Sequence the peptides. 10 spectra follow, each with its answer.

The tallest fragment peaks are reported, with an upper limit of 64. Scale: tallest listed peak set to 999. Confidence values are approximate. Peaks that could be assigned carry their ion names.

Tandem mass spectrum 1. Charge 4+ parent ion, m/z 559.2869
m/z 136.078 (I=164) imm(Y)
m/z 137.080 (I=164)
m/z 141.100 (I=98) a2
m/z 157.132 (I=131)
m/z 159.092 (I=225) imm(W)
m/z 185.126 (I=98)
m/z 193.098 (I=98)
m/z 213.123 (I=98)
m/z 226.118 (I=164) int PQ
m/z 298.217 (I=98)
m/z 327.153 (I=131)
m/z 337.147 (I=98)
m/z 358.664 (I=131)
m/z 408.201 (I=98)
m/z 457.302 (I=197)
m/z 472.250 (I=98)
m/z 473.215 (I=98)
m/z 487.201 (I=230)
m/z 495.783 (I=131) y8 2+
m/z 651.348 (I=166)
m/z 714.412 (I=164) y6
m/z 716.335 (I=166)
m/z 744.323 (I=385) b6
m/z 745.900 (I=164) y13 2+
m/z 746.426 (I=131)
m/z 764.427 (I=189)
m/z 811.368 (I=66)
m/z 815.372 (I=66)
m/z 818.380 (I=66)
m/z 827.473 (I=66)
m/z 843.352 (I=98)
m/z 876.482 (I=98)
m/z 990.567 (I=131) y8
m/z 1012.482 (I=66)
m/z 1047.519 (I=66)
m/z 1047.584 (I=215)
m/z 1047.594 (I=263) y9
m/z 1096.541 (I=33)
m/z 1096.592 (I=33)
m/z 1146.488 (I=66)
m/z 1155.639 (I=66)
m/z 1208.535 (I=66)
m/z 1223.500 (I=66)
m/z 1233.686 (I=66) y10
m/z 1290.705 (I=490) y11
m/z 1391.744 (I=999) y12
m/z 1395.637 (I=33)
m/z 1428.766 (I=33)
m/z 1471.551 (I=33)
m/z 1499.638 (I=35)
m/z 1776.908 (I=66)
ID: APQTC(cam)WVTGWGYLKEKGPR - fairly confident, 90%
Mods: carbamidomethylation on C5; Theoretical neutral mass: 2233.1102 Da; Precursor error: +3.7 ppm

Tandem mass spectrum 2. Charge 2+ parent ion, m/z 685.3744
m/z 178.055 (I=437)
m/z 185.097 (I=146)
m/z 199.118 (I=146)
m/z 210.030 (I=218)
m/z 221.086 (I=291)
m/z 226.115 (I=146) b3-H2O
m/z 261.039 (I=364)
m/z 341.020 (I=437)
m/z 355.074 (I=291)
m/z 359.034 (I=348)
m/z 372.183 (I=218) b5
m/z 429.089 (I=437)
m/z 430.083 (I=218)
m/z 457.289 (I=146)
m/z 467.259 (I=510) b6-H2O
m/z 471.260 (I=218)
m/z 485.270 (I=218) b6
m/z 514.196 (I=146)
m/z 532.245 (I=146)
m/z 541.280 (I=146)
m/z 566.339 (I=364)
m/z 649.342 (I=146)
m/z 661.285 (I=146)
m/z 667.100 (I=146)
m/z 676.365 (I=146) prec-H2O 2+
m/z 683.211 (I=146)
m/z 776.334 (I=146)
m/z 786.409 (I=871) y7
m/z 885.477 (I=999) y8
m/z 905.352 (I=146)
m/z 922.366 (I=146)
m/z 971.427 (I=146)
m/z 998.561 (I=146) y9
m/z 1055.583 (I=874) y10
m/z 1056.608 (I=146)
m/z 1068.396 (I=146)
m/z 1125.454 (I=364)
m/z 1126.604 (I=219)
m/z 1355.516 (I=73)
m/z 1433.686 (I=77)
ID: GSVAGIVTPSTPQR - fairly confident, 90%
Mods: none; Theoretical neutral mass: 1368.7361 Da; Precursor error: -1.4 ppm

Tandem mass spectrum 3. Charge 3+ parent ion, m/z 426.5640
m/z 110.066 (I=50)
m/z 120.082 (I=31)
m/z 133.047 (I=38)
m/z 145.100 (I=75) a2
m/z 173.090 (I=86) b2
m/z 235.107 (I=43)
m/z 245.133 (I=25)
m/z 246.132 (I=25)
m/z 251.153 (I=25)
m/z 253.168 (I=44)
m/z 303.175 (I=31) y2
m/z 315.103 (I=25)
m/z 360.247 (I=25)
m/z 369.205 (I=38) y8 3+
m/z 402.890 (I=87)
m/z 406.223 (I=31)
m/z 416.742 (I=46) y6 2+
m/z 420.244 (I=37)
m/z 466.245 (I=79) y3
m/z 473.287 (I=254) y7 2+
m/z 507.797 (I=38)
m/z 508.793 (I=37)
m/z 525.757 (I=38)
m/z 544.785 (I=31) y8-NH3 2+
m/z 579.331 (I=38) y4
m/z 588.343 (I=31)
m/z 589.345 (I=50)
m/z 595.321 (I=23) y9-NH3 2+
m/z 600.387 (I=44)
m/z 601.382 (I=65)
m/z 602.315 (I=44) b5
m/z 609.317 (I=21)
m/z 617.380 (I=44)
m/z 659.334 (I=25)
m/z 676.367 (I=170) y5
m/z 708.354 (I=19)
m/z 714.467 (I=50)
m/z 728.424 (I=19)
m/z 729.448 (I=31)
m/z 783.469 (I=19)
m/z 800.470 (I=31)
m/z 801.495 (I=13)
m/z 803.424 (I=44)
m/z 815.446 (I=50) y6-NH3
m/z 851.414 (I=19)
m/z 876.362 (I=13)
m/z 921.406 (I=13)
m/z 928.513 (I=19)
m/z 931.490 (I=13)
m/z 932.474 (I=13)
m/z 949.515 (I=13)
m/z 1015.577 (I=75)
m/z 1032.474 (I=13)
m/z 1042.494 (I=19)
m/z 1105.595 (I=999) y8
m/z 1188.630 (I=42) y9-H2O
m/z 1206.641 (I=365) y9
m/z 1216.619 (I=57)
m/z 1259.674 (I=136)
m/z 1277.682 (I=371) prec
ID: ATC(cam)LRPLYQR - confident, 99%
Mods: carbamidomethylation on C3; Theoretical neutral mass: 1276.6710 Da; Precursor error: -0.7 ppm

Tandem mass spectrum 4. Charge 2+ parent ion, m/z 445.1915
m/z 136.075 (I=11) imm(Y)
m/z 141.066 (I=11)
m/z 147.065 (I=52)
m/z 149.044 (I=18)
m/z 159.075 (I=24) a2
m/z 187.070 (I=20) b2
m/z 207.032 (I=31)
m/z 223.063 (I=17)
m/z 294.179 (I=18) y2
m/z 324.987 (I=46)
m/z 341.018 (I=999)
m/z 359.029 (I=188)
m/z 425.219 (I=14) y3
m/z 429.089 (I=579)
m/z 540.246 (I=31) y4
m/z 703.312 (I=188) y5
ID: GEYDMFK - fairly confident, 90%
Mods: none; Theoretical neutral mass: 888.3688 Da; Precursor error: -0.3 ppm

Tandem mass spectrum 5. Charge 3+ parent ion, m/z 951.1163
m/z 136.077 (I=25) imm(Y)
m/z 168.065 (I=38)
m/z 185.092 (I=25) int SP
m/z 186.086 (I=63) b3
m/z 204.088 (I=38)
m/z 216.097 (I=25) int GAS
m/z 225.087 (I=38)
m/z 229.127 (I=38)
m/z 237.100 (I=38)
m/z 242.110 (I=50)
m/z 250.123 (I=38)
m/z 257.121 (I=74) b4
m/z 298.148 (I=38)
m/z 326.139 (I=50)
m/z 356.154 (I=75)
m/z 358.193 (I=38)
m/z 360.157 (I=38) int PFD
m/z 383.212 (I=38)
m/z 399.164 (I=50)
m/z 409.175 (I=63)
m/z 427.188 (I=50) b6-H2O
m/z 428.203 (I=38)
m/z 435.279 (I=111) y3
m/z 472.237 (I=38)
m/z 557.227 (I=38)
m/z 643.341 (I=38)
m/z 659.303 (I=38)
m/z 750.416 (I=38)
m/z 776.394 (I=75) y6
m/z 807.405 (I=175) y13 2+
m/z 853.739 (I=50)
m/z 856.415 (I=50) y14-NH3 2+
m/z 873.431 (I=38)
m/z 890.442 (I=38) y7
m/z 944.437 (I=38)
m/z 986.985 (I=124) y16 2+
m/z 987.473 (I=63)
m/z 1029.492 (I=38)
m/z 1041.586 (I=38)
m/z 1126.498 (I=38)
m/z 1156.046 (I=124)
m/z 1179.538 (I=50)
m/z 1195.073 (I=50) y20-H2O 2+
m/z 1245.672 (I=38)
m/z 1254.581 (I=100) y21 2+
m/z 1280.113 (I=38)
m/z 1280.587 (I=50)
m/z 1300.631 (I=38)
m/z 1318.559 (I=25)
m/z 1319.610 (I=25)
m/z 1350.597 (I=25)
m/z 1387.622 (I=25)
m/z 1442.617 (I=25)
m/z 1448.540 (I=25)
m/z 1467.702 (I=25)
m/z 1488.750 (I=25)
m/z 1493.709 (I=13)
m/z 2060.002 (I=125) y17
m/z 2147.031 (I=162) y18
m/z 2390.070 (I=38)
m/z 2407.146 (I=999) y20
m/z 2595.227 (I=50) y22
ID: AGGASTPYSSPFDSGYIFRNPEDIFR - fairly confident, 90%
Mods: none; Theoretical neutral mass: 2850.3249 Da; Precursor error: +0.8 ppm

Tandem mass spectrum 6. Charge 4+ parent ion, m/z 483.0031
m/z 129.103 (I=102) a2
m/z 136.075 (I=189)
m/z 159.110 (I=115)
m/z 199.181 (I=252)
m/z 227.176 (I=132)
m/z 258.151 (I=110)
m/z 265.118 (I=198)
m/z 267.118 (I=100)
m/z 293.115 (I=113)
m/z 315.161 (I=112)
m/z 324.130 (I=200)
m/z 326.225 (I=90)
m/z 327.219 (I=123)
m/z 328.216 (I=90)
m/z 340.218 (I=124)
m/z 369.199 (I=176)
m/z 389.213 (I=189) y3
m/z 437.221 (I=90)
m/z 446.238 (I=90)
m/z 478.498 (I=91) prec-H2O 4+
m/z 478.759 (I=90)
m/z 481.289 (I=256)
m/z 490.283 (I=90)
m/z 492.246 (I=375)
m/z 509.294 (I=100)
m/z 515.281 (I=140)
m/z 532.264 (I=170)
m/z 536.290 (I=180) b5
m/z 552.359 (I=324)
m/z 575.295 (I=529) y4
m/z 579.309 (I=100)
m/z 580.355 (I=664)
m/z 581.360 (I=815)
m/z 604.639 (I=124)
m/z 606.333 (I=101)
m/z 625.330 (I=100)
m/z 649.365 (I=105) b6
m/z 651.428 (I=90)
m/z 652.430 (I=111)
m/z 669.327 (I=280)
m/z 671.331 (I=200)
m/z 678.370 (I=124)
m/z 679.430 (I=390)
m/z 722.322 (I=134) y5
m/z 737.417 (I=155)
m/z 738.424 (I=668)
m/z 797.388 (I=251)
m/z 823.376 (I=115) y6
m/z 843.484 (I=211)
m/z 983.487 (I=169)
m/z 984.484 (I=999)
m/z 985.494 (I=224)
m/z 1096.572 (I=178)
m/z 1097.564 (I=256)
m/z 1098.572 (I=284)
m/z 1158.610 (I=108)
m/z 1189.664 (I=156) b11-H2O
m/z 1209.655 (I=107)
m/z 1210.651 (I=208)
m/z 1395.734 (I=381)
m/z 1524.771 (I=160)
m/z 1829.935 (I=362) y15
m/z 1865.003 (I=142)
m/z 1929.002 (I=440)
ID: VGEHILKESLTM(ox)WNQK - fairly confident, 90%
Mods: oxidation on M12; Theoretical neutral mass: 1927.9826 Da; Precursor error: +0.4 ppm

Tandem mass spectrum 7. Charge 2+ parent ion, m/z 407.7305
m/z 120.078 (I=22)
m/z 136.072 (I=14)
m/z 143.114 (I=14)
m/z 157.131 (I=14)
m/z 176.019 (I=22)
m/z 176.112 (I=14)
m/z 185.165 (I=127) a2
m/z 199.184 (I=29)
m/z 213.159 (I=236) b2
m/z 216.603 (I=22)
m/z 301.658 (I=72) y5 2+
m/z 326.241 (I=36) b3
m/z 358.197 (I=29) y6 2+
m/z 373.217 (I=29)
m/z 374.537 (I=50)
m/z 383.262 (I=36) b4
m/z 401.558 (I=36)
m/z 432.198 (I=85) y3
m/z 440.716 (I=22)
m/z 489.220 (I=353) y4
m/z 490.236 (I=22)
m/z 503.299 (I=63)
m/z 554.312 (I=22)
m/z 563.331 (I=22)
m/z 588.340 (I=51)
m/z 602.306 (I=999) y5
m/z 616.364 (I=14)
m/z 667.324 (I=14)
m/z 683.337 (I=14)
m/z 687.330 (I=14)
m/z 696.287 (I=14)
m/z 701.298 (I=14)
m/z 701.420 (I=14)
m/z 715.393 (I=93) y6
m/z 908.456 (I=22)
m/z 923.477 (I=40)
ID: VLLGPC(cam)R - fairly confident, 90%
Mods: carbamidomethylation on C6; Theoretical neutral mass: 813.4531 Da; Precursor error: -8.2 ppm

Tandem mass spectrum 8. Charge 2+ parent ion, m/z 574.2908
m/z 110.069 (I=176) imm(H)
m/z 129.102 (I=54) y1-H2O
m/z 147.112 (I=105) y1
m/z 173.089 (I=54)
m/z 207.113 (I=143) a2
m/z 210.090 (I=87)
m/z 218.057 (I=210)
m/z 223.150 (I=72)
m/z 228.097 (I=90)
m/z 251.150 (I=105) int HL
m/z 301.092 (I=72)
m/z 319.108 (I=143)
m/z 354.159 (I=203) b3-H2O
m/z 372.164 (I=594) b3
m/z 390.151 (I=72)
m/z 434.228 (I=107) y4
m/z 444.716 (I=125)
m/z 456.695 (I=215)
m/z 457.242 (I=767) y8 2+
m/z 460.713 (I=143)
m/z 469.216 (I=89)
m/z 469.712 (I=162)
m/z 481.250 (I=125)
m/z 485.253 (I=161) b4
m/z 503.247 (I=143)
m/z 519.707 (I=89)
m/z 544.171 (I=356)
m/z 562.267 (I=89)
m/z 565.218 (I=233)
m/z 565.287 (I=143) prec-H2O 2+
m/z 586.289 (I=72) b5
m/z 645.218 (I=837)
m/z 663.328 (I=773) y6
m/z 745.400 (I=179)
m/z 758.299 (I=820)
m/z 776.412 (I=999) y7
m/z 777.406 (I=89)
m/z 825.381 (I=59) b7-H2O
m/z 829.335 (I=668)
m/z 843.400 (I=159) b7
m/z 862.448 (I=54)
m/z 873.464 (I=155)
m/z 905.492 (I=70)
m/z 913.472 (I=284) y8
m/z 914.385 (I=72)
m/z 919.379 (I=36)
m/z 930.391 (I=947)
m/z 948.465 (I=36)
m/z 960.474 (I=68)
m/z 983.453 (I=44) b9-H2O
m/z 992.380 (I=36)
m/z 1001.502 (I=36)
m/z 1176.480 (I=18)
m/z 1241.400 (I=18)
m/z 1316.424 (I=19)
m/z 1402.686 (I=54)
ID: SFHLTQESAK - confident, 99%
Mods: none; Theoretical neutral mass: 1146.5669 Da; Precursor error: +0.1 ppm

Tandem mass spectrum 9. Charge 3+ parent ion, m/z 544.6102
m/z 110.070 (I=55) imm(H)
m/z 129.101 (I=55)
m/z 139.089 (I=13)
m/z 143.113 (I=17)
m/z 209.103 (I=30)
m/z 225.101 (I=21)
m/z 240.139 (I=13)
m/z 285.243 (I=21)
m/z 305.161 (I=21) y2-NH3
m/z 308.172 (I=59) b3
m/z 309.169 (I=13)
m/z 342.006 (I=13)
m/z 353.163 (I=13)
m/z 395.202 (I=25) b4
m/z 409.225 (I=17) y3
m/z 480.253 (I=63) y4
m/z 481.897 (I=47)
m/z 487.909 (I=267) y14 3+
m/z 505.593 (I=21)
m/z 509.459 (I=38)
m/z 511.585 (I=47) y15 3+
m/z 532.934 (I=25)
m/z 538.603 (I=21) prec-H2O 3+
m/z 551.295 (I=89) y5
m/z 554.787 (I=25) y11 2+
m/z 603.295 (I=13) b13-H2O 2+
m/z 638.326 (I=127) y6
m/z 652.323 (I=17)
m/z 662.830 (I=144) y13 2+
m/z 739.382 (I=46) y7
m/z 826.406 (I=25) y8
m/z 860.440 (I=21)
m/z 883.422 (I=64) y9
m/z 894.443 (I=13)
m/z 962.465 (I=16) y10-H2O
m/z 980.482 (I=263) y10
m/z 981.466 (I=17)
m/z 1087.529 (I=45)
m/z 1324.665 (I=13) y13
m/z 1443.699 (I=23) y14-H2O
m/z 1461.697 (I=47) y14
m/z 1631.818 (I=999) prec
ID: VAHSEKPGSTSAASFR - confident, 99%
Mods: none; Theoretical neutral mass: 1630.8063 Da; Precursor error: +1.5 ppm

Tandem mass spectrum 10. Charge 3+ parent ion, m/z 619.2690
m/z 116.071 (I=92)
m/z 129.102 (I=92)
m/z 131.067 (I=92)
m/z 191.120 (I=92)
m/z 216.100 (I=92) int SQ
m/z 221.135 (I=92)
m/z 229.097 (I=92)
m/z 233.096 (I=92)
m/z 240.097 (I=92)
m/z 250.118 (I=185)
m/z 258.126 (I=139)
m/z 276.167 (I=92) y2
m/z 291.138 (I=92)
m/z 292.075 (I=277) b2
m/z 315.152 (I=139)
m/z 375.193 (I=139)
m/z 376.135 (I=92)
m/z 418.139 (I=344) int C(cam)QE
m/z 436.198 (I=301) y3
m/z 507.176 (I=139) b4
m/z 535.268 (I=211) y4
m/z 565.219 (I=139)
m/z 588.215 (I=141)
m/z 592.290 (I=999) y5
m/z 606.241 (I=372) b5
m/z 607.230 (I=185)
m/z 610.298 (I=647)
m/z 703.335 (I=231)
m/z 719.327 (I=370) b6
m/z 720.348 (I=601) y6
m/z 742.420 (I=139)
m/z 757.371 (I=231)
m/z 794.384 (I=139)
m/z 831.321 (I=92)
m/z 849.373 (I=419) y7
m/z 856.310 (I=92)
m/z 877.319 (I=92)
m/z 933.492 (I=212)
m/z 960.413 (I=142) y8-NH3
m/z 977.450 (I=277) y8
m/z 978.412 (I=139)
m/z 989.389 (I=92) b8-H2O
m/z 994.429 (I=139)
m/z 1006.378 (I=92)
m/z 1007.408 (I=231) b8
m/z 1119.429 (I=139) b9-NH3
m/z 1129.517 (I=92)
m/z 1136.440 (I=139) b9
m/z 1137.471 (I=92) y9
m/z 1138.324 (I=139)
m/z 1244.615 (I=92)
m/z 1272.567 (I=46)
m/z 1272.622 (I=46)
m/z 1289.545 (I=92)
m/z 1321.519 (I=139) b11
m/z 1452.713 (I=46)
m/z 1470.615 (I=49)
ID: MC(cam)SQVLC(cam)QEQGVC(cam)TR - confident, 99%
Mods: carbamidomethylation on C2, carbamidomethylation on C7 and carbamidomethylation on C13; Theoretical neutral mass: 1854.7845 Da; Precursor error: +0.4 ppm

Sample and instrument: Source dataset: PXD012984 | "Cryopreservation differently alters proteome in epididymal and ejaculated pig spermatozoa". This one is from Sus scrofa domesticus. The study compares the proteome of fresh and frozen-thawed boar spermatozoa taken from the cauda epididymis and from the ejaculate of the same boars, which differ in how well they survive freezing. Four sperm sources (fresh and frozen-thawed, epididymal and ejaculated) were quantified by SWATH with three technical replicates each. Sperm pellets extracted in urea/thiourea/CHAPS buffer, cleaned by 1D SDS-PAGE, in-gel trypsin digestion; nanoLC C18 180 min gradient on TripleTOF 5600, data-dependent acquisition for the spectral library and SWATH for quantification. Sample details: material: spermatozoa. The proteins had been digested by trypsin. Recorded on TripleTOF 5600.